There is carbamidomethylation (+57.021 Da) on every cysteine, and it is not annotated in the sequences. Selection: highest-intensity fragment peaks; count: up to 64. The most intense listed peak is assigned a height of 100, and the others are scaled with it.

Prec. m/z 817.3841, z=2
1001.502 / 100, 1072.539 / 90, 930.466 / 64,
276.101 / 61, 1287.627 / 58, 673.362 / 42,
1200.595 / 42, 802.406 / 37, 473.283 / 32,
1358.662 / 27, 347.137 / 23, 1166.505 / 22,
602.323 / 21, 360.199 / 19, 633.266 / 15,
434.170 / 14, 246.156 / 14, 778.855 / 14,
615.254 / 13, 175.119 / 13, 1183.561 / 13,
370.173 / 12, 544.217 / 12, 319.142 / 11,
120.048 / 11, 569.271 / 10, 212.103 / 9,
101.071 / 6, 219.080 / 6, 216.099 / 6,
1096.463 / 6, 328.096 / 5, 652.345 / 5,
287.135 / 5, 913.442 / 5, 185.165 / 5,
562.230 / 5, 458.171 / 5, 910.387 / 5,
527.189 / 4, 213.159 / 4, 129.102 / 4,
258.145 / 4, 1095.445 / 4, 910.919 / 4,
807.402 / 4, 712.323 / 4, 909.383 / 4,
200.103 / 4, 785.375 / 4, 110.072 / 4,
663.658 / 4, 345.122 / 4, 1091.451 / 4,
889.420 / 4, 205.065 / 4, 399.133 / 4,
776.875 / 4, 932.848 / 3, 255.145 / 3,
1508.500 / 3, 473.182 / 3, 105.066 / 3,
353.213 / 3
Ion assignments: 175.12 (y1 +R), 246.16 (y2 +A), 360.20 (y3 +N), 473.28 (y4 +I), 602.32 (y5 +E), 673.36 (y6 +A), 802.41 (y7 +E), 930.47 (y8 +Q), 1001.50 (y9 +A), 1072.54 (y10 +A), 1200.60 (y11 +Q), 1287.63 (y12 +S), 1358.66 (y13 +A), 276.10 (b3 +AGM[+15.9949]), 347.14 (b4 +A), 434.17 (b5 +S), 562.23 (b6 +Q), 633.27 (b7 +A), 785.38 (y7-17), 913.44 (y8-17), 1183.56 (y11-17), 212.10 (b3-64), 370.17 (b5-64), 544.22 (b6-18), 569.27 (b7-64), 615.25 (b7-18), 101.07 (a2), 319.14 (a4), 200.10 (int QA), 205.07 (int GM[+15.9949]), 216.10 (int SQ), 219.08 (int M[+15.9949]A), 287.14 (int ASQ)
Hits:
  AGM[+15.9949]ASQAAQEAEINAR, near certain, 99%
Monoisotopic mass: 1632.7526 Da; Error: +0.7 ppm; Observed mass: 1632.754 Da

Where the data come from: Sample from Homo sapiens. Experimental condition: material: cultured cells; method: SILAC triplex (light, medium, heavy), Q Exactive HCD DDA; mixed cell types: embryonic stem cells, embryonic stem cell-derived MSC, bone marrow-derived MSC; extract: chromatin-bound protein fraction; fraction: 2. The fragmentation method was HCD.